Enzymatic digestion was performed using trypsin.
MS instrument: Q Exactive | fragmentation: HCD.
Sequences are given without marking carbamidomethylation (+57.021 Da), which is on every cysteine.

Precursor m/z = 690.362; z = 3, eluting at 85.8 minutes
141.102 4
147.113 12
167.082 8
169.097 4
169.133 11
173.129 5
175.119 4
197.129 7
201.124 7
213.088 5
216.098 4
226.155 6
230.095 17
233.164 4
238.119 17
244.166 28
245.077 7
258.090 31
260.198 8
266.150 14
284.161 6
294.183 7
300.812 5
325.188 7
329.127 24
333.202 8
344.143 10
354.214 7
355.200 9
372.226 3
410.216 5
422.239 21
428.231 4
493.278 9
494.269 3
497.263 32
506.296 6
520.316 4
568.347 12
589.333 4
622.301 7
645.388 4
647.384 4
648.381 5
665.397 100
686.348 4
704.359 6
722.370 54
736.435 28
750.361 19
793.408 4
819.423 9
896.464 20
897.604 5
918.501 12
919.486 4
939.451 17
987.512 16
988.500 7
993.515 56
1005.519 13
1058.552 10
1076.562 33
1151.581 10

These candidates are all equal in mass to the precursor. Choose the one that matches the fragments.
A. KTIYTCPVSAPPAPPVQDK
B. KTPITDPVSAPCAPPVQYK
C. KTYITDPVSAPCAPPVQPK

Option C: KTYITDPVSAPCAPPVQPK. For the b and y ions, the match counts are 2 for A, 1 for B and 17 for C.

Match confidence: 99%
Fragment annotation: 665.397 [y6] | 993.515 [y9] | 722.370 [b6] | 1076.562 [b10] | 497.263 [y9^2] | 258.090 [int(PC)] | 736.435 [y7] | 244.166 [y2] | 329.127 [int(APC)] | 422.239 [int(PPVQ)] | 896.464 [y8] | 230.095 [int(PC-CO)] | 987.512 [b9-H2O] | 266.150 [int(APP)] | 1005.519 [b9] | 568.347 [y5] | 147.113 [y1] | 169.133 [int(PV-CO)] | 1058.552 [b10-H2O] | 1151.581 [y11] | 355.200 [y3-NH3] | 819.423 [b7] | 333.202 [y6^2] | 988.500 [b9-NH3] | 622.301 [int(PCAPPV)] | 197.129 [int(PV)] | 325.188 [int(PVQ)] | 294.183 [int(PPV)] | 354.214 [y3-H2O] | 226.155 [y2-H2O] | 284.161 [int(PVS)] | 704.359 [b6-H2O] | 506.296 [b4] | 410.216 [b7^2] | 213.088 [int(DP)] | 141.102 [int(AP-CO)] | 589.333 [b5-H2O] | 169.097 [int(AP)] | 372.226 [y3]